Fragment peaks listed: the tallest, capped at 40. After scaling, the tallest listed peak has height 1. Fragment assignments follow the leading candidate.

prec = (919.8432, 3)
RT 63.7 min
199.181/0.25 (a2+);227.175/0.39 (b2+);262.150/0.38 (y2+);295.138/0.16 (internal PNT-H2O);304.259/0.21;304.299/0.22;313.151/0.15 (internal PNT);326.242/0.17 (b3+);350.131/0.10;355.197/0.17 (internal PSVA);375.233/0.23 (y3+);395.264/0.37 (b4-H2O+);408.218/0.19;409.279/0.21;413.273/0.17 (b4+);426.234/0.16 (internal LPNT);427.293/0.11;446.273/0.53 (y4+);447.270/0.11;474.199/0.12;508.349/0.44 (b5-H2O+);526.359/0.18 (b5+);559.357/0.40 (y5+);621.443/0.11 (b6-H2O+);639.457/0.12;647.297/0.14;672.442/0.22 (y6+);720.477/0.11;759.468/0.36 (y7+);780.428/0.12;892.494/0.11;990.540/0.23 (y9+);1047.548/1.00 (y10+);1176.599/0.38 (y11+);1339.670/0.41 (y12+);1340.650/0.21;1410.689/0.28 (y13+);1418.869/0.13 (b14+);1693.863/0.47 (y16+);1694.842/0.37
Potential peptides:
#1 LIVSILPNTLPSVAYEGAC(cam)SLLALSR (99%)
Molecular formula: C124H209N31O37S | Calculated monoisotopic mass: 2756.5146 Da | Precursor error: -2.5 ppm | Cleavages seen: 16 of 25 | Precursor neutral mass: 2756.508 Da | Order not fixed by the main ion series: L6-L10, P11-V13, A18-C19, S25-R26

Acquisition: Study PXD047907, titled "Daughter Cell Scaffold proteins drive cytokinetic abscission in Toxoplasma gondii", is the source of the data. This sample is of Toxoplasma gondii GT1 origin. Sample details: material: tachyzoites. Protease: trypsin. Run on Q Exactive.